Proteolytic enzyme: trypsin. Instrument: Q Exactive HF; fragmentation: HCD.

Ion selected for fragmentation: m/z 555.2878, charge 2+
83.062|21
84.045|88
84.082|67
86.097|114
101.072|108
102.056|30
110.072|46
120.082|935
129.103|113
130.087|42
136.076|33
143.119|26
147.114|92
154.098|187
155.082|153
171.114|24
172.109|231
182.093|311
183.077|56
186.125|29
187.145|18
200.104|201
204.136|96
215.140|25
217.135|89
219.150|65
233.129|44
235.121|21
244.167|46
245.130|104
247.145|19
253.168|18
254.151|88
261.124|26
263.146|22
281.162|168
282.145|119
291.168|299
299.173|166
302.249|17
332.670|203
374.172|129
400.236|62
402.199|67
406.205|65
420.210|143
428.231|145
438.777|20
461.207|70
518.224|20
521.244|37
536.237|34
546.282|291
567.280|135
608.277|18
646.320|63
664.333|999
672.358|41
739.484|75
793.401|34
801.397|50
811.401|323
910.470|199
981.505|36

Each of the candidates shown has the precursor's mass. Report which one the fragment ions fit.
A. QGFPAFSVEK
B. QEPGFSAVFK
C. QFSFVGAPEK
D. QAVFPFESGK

Chosen: D (QAVFPFESGK). Series b and y, matched ions: 2 for A, 2 for B, 2 for C and 13 for D.

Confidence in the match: near certain
Assignments:
147.114 y1
204.136 y2
291.168 y3
420.210 y4
567.280 y5
664.333 y6
332.670 y6++
811.401 y7
406.205 y7++
910.470 y8
981.505 y9
200.104 b2
299.173 b3
129.103 y1-H2O
130.087 y1-NH3
186.125 y2-H2O
402.199 y4-H2O
646.320 y6-H2O
182.093 b2-H2O
183.077 b2-NH3
281.162 b3-H2O
282.145 b3-NH3
428.231 b4-H2O
672.358 b6-H2O
801.397 b7-H2O
101.072 a1
172.109 a2
546.282 prec-H2O++
143.119 internal-AV-CO
171.114 internal-AV
217.135 internal-FP-CO
219.150 internal-VF-CO
245.130 internal-FP
247.145 internal-VF
374.172 internal-PFE
461.207 internal-PFES
518.224 internal-PFESG
521.244 internal-FPFE
84.045 immonium E-H2O
84.082 immonium K-NH3
102.056 immonium E
120.082 immonium F